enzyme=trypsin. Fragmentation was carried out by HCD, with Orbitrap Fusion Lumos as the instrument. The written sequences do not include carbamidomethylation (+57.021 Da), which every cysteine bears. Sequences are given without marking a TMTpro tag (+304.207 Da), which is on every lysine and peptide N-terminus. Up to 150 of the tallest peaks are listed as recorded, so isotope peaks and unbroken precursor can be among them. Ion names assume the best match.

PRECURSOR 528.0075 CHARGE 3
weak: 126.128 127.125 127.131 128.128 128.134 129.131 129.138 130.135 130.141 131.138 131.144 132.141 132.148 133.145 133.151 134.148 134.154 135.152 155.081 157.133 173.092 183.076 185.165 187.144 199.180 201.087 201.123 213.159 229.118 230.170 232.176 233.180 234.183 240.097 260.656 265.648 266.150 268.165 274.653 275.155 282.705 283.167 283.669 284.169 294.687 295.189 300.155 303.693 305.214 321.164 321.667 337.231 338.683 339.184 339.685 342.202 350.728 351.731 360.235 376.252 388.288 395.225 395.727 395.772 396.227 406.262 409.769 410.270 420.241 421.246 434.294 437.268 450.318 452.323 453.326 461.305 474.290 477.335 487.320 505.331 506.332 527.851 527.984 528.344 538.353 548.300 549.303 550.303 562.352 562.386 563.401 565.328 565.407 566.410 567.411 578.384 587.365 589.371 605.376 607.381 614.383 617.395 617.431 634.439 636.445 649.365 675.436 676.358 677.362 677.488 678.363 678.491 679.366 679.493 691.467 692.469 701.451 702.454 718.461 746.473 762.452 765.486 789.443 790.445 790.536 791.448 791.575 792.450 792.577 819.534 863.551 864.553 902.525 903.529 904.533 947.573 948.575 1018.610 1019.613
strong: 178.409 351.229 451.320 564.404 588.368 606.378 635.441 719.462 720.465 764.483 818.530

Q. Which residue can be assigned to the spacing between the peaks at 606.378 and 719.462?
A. The spacing of 113.084 matches leucine or isoleucine (L/I), whose residue mass is 113.084.

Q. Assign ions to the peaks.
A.
y1	451.320
y2	564.404
y2++	282.705
y3	635.441
y4	764.483
y5	863.551
b1	406.262
b2	505.331
b3	606.378
b4	719.462
b5	818.530
b6	947.573
b7	1018.610
y1-NH3	434.294
y3-H2O	617.431
y4-H2O	746.473
b2-H2O	487.320
b3-H2O	588.368
b4-H2O	701.451
a2	477.335
a3	578.384
a4	691.467
a5	790.536
internal EA-CO	173.092
internal EA-H2O	183.076
internal LV-CO	185.165
internal EA	201.087
internal VT	201.123
internal LV	213.159
internal VE	229.118
internal VEA	300.155
internal LVE	342.202
intact tag	305.214
reporter ion	126.128
reporter ion	127.125
reporter ion	127.131
reporter ion	128.128
reporter ion	128.134
reporter ion	129.131
reporter ion	129.138
reporter ion	130.135
reporter ion	130.141
reporter ion	131.138
reporter ion	131.144
reporter ion	132.141
reporter ion	132.148
reporter ion	133.145
reporter ion	133.151
reporter ion	134.148
reporter ion	134.154
reporter ion	135.152
y1 13C	452.323
y1 13C2	453.326
b2 13C	506.332
y2 13C	565.407
y2 13C2	566.410
y2 13C3	567.411
b3-H2O 13C	589.371
b3 13C	607.381
y3 13C	636.445
a4 13C	692.469
b4-H2O 13C	702.454
b4 13C	720.465
y4 13C	765.486
b5 13C	819.534
y5 13C	864.553
b6 13C	948.575
b7 13C	1019.613

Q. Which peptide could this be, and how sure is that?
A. TVTLVEAIK, firm, 99%
Another precursor seems to contribute: DQQLLLLK (3+), giving b2 548.300, b3 676.358, y3 677.488, b4 789.443, b5 902.525